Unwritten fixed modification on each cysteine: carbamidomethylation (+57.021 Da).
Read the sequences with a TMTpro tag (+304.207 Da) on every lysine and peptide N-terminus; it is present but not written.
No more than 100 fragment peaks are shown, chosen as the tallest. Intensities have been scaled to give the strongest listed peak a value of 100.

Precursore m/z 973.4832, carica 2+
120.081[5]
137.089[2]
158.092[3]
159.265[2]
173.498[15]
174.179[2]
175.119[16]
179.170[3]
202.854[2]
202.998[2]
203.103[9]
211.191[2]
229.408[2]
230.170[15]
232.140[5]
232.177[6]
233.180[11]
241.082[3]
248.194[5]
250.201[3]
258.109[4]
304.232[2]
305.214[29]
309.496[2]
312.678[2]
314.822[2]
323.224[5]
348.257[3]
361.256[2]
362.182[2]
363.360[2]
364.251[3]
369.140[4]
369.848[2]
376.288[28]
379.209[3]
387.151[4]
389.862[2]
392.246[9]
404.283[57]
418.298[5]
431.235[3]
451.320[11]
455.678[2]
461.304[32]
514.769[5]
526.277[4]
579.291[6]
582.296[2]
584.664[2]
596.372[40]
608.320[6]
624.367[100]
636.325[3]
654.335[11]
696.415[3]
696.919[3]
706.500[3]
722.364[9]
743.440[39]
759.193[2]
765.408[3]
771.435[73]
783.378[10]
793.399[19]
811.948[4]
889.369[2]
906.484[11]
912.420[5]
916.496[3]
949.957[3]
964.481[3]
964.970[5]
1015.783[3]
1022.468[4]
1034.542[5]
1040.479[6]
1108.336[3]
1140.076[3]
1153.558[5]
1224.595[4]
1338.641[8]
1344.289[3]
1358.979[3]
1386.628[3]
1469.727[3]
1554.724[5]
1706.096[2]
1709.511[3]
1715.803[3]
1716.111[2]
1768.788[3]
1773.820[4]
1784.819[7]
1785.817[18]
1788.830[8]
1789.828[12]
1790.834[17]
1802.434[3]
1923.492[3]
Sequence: SSENAIQEEQFFGR (prob. 0.99)
Molecular formula: C78[13C]7H129N21[15N]2O29; Calculated mass: 1944.9502 Da; Mass error: +0.8 ppm; Matched intensity: 23%; Cleavages seen: 12 of 13; Neutral mass: 1944.952 Da; Residues whose order the peaks leave open: S2-E3
Assignments: 175.119 -> y1, 232.140 -> y2, 379.209 -> y3, 526.277 -> y4, 654.335 -> y5, 783.378 -> y6, 912.420 -> y7, 1040.479 -> y8, 1153.558 -> y9, 1224.595 -> y10, 1338.641 -> y11, 1554.724 -> y13, 392.246 -> b1, 608.320 -> b3, 722.364 -> b4, 793.399 -> b5, 906.484 -> b6, 1034.542 -> b7, 158.092 -> y1-NH3, 362.182 -> y3-NH3, 1022.468 -> y8-H2O, 364.251 -> a1, 765.408 -> a5, 964.481 -> prec-H2O^2, 964.970 -> prec-NH3^2, 120.081 -> imm. F, 305.214 -> cleaved tag

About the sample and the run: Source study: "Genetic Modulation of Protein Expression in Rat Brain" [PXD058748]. The specimen is from Rattus norvegicus. Sample conditions: material: whole brain. The digestion used trypsin. Acquired on Orbitrap Fusion with HCD.